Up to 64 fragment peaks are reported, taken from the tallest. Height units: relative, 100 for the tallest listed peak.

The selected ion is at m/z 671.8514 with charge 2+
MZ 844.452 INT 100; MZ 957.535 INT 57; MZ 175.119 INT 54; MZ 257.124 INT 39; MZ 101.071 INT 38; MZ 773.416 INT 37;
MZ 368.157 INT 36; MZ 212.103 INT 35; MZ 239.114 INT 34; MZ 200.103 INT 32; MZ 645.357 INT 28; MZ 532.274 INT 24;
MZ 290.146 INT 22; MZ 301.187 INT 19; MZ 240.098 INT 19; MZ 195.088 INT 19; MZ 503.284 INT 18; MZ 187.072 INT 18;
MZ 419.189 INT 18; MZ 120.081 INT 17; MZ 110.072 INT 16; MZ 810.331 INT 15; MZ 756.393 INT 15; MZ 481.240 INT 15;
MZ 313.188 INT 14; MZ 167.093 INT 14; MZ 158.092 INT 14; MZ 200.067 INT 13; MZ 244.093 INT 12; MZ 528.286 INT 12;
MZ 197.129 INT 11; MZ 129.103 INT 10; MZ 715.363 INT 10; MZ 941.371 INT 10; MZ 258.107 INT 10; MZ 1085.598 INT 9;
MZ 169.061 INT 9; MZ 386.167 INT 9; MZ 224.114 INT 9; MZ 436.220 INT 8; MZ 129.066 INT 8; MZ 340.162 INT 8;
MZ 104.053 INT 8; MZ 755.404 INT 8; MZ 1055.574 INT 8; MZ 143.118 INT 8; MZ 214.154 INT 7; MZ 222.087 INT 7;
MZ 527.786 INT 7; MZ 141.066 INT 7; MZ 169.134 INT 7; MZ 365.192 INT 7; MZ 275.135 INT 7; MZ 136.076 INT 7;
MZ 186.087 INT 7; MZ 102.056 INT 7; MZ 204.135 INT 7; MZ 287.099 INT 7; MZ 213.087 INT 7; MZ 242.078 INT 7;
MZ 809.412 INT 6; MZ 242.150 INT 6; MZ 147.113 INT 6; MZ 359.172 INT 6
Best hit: EGAQLAQLLEDR
Confidence in the match: 99%
Runners-up: nothing close
PTMs: none
Molecular formula: C56H95N17O21
Precursor mass error: -0.4 ppm
Share of listed intensity explained: 61%
Bond coverage: 10 of 11
Fragment matches: 101.071 [immonium Q] | 102.056 [a1] | 129.066 [GA internal] | 158.092 [y1-NH3] | 169.061 [b2-H2O] | 175.119 [y1] | 187.072 [b2] | 200.103 [AQ internal] | 214.154 [QL-CO internal] | 240.098 [b3-H2O] | 242.150 [QL internal] | 257.124 [GAQ internal] | 258.107 [b3] | 290.146 [y2] | 313.188 [AQL internal] | 368.157 [b4-H2O] | 386.167 [b4] | 419.189 [y3] | 481.240 [b5-H2O] | 532.274 [y4] | 645.357 [y5] | 755.404 [y6-H2O] | 756.393 [y6-NH3] | 773.416 [y6] | 844.452 [y7] | 957.535 [y8] | 1085.598 [y9]

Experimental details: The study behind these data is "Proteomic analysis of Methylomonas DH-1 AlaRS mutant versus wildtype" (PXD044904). The origin of the sample is Methylomonas sp. The study asks why a single-point mutation (L219M) in alanyl-tRNA synthetase raises lactate tolerance in the methanotroph Methylomonas sp. DH-1. Whole-cell proteomes of strains carrying wild-type AlaRS or AlaRS L219M were compared under normal growth and lactate stress. Conditions of this sample: strain: DH-1; material: cells; medium: nitrate mineral salts medium with 20% methane. Digestion protease: trypsin. How were the spectra acquired? On Q Exactive Plus, using HCD.